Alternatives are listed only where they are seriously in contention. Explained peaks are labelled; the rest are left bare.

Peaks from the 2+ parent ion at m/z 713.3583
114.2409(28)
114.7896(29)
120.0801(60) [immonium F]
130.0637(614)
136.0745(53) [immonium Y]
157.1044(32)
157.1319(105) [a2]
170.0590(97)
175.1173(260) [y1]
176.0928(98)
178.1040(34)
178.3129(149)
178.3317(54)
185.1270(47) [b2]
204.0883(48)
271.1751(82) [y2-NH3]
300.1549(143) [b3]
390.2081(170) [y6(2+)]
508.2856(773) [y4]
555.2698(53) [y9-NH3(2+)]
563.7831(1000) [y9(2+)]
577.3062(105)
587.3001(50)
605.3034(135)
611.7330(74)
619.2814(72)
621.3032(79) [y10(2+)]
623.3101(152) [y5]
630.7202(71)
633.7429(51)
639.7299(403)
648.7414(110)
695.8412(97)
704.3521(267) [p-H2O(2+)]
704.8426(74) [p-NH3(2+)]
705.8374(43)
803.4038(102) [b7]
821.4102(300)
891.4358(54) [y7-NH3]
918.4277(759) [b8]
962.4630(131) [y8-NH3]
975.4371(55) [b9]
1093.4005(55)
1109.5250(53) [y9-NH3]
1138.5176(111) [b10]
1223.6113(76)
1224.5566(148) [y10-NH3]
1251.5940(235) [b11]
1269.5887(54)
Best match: ALDFAERN[+0.9840]GYIR
Estimated probability: 99%
Modified residues: deamidation on N8
Molecular formula: C63H96N18O20
Error: -1.9 ppm
Explained intensity: 63%
Bond coverage: 8 of 11
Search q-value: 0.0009
Protein: 60S ribosomal protein L2 (FGENESH: predicted gene_1.22, A0A061BIG9)
Observed mass: 1424.702 Da

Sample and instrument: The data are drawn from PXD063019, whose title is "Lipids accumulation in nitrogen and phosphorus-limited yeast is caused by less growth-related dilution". Species in the dataset: Yarrowia lipolytica and Rhodotorula toruloides. Sample details: strain: IFO0880; material: cells; method: label-free data-dependent acquisition, Orbitrap Fusion Lumos. The peptides come from proteins digested with trypsin. Fragmented by HCD.